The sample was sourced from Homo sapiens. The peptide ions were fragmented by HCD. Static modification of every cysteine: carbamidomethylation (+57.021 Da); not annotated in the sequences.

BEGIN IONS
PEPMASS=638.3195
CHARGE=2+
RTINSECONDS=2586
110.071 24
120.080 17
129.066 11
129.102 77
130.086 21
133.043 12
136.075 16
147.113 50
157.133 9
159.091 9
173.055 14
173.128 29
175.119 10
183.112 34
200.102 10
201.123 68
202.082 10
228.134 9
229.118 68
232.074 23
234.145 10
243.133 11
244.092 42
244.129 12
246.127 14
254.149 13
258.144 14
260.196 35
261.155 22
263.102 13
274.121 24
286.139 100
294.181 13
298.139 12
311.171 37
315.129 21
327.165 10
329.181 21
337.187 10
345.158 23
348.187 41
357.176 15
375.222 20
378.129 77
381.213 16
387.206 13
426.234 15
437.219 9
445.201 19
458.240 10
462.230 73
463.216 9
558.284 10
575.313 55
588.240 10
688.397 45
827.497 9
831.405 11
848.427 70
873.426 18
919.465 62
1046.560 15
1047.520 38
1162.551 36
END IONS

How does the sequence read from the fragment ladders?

The precursor is at m/z 638.3195, its charge is 2+, and its neutral mass is 1274.624 Da.

y series read C-terminus first; origin at water plus a proton (19.018):
y1 147.113: +128.095 = K
y2 261.155: +114.042 = N
y3 348.187: +87.032 = S
y4 462.230: +114.043 = N
y5 575.313: +113.083 = L/I
y6 688.397: +113.084 = L/I
y7 848.427: +160.030 = C(+57.02)
y8 919.465: +71.038 = A
y? 1047.520: +128.055 = possibly Q, or A + G
y? 1162.551: +115.031 = D
From the end of the y ladder to the whole peptide (MH+): 113.08 = L/I

Starting from a proton (1.007), the b series reads from the N-terminus:
b2 229.118: +228.111 = possibly D + L/I, or E + V, or M + P
b3 286.139: +57.021 = G
b4 357.176: +71.037 = A
b6 588.240: +231.064 = possibly A + C(+57.02)

It matches LDGAACLLNSNK, which is 1274.629 Da by calculation. The masses do not tell L from I, so that choice is not read from the ladders.

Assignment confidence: secure
Fragment assignments: internal GA (129.066); y1-18 (129.102); y1-17 (130.086); imm(C(cam)) (133.043); y1 (147.113); internal DG (173.055); internal GAA (200.102); a2 (201.123); internal NS (202.082); internal LN (228.134); b2 (229.118); internal AC (232.074); internal DGA (244.092); y2-17 (244.129); internal CL-28 (246.127); a3 (258.144); y2 (261.155); internal CL (274.121); b3 (286.139); internal DGAA (315.129); a4 (329.181); internal ACL (345.158); y3 (348.187); b4 (357.176); internal CLL (387.206); y4-17 (445.201); internal ACLL (458.240); y4 (462.230); y5-17 (558.284); y5 (575.313); b6 (588.240); y6 (688.397); y7-17 (831.405); y7 (848.427); y8 (919.465); y10 (1047.520); y11 (1162.551)